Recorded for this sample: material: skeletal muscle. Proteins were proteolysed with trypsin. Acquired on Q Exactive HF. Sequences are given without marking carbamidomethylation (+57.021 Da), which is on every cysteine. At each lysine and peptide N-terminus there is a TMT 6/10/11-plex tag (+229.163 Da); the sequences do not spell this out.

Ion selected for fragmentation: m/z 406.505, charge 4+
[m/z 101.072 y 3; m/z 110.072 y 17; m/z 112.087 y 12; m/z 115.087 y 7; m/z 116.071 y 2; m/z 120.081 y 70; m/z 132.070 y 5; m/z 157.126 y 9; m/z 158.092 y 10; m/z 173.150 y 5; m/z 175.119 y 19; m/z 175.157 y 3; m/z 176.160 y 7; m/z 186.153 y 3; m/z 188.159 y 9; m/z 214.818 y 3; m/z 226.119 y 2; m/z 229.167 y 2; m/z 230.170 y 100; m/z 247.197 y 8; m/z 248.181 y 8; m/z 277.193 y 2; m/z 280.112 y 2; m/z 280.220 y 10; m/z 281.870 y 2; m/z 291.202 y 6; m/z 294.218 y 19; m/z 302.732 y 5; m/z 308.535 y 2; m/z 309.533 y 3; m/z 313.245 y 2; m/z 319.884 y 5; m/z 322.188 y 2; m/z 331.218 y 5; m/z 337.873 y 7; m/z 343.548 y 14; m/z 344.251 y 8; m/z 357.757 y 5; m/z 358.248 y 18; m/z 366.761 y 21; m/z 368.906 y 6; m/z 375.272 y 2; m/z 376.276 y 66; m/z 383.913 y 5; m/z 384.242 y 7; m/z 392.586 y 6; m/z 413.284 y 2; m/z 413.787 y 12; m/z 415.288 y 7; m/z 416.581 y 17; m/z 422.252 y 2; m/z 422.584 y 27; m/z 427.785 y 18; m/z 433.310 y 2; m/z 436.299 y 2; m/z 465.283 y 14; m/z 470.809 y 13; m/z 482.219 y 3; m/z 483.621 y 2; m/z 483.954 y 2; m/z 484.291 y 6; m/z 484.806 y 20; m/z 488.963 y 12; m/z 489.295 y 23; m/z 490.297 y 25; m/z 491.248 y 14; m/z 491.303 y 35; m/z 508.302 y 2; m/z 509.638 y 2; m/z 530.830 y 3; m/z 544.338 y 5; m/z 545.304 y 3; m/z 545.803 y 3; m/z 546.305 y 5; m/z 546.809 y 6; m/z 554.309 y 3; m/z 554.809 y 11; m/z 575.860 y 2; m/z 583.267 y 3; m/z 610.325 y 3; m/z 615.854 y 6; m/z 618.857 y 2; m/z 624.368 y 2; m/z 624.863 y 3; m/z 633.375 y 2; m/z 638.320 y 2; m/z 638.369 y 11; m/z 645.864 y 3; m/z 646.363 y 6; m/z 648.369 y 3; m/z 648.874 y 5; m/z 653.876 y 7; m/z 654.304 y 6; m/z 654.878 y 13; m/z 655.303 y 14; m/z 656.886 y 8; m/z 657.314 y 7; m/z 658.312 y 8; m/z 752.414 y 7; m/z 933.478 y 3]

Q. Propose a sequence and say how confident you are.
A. KQRNFDK (high, 99%)

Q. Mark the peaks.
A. 101.072 -> Imm-Q, 112.087 -> Imm-R-NH3, 120.081 -> Imm-F, 230.170 -> intact tag, 291.202 -> b3^3, 294.218 -> b1^2, 358.248 -> b2^2, 376.276 -> y1, 416.581 -> b6^3, 427.785 -> b3-NH3^2, 436.299 -> b3^2, 484.806 -> b4-NH3^2, 491.303 -> y2, 615.854 -> b6-NH3^2, 624.368 -> b6^2, 638.369 -> y3, 752.414 -> y4

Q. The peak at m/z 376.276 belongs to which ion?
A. m/z 376.276 is identified as y1, representing the last residue (K), charge 1+.

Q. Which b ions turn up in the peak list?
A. b1, b2, b3 and b6.

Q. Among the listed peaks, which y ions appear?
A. y1, y2, y3 and y4.